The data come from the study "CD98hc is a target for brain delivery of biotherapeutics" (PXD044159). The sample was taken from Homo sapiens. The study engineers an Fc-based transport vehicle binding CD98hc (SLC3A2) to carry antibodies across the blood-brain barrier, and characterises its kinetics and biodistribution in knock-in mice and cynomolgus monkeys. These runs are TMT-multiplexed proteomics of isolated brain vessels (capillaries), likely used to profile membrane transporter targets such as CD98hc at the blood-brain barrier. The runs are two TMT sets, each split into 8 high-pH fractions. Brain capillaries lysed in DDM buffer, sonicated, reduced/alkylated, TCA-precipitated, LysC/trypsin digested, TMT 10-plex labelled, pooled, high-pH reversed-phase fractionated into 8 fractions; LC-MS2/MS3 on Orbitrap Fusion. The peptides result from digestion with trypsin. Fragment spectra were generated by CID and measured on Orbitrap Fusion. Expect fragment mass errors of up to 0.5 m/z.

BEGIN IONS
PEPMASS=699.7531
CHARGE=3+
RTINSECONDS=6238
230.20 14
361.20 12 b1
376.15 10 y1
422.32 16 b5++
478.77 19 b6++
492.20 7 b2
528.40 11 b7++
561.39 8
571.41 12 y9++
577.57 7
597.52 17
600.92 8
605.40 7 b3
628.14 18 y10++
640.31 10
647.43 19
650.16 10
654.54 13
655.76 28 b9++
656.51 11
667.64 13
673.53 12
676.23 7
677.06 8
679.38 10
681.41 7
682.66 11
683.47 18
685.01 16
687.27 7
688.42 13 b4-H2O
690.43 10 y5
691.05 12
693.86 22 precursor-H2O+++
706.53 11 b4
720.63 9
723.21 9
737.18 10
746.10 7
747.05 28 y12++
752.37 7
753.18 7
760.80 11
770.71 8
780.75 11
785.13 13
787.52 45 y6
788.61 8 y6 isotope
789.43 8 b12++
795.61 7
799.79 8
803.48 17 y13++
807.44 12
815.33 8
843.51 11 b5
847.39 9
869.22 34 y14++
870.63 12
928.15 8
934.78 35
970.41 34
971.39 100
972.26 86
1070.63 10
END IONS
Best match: [TMT6plex]-MMLTHLVVRPGLGSK[TMT6plex]
Estimated probability: 0.99
Other contenders: none
Modifications: a TMT 6/10/11-plex tag on the N-terminus and a TMT 6/10/11-plex tag on K15; Molecular formula: C88[13C]8H167N23[15N]2O22S2; Monoisotopic mass: 2096.2368 Da; Precursor mass error: +0.3 ppm; Cleavages seen: 11 of 14; Stretches of unproven order: V8-R9, G11-L12, G13-S14